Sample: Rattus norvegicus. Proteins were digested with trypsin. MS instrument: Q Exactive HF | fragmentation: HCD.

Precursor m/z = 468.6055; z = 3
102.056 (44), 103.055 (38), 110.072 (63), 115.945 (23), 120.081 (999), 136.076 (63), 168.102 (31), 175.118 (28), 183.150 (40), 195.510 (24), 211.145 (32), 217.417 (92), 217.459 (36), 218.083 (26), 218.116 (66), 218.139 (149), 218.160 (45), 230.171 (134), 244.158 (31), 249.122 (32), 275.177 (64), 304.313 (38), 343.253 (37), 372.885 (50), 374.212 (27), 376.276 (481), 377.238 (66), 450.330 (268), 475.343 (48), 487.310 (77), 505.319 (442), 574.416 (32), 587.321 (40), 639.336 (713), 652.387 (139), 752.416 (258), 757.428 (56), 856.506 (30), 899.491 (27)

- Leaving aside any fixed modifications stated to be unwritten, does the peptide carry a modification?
  Yes; a TMT 6/10/11-plex tag on the N-terminus and a TMT 6/10/11-plex tag on K7.

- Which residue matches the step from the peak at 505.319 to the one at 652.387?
  Subtraction gives 147.068, which matches the residue mass of phenylalanine (F) (147.068).

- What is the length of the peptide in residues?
  Number of residues: 7.

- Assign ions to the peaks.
  y1 +K[TMT6plex] (376.276), y2 +E (505.319), y3 +F (652.387), b1 +[TMT6plex]-F (377.238), b3 +FD (639.336), b4 +L (752.416), b5 +F (899.491), y2-H2O (487.310), y2-H2O++ (244.158), imm(E) (102.056), imm(F) (120.081), tag ion (230.171)

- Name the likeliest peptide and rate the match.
  [TMT6plex]-FFDLFEK[TMT6plex] (0.98)